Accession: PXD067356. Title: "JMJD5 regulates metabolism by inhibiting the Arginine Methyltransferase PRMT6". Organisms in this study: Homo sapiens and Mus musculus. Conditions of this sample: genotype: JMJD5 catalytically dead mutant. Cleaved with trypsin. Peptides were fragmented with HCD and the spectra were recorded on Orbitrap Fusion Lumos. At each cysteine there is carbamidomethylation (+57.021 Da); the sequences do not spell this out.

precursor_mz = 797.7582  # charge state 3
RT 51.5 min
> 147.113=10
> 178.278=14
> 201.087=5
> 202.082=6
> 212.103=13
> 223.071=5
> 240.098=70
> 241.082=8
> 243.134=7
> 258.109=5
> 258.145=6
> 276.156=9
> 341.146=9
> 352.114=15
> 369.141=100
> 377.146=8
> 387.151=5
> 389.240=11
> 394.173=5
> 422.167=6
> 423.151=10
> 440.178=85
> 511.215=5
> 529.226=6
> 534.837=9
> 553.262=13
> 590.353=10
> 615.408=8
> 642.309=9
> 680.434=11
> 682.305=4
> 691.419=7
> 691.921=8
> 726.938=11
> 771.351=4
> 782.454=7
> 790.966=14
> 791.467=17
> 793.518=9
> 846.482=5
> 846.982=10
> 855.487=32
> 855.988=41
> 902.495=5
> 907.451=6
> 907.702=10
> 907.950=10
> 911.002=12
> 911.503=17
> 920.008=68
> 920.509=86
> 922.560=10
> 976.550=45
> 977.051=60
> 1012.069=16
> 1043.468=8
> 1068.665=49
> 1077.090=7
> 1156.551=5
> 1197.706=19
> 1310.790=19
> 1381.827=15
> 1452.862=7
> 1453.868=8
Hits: {"[-17.0265]-QQEALEEQAALEPKLDLLLEK": 0.99}
Chemical formula: C106H175N25O37; Monoisotopic mass: 2390.2581 Da; Precursor error: -2.2 ppm; Cleavages seen: 15 of 20; Source protein: CDK5 regulatory subunit-associated protein 3 (CDK5RAP3, Q96JB5); Protein positions: 458-478; Organism: Homo sapiens; Order taken from the database: Q1-Q2, P13-D16
What each peak is: y1 147.113 | int EA 201.087 | a2 212.103 | b2-NH3 223.071 | b2 240.098 | int LE 243.134 | int QE 258.109 | y2-H2O 258.145 | y2 276.156 | a3 341.146 | b3-NH3 352.114 | b3 369.141 | int EEQ 387.151 | y3 389.240 | b4-H2O 422.167 | b4-NH3 423.151 | b4 440.178 | y9++ 534.837 | b5 553.262 | y10-H2O++ 590.353 | y5 615.408 | int PKLDLL 680.434 | b6 682.305 | y12++ 691.419 | y12++ isotope 691.921 | y13++ 726.938 | y14-NH3++ 782.454 | y14++ 790.966 | y14++ isotope 791.467 | y15-H2O++ 846.482 | y15-NH3++ 846.982 | y15++ 855.487 | y15++ isotope 855.988 | y16-H2O++ 911.002 | y16-NH3++ 911.503 | y16++ 920.008 | y16++ isotope 920.509 | y17++ 976.550 | y17++ isotope 977.051 | y18++ 1012.069 | y9 1068.665 | y10 1197.706 | y11 1310.790 | y12 1381.827 | y13 1452.862 | y13 isotope 1453.868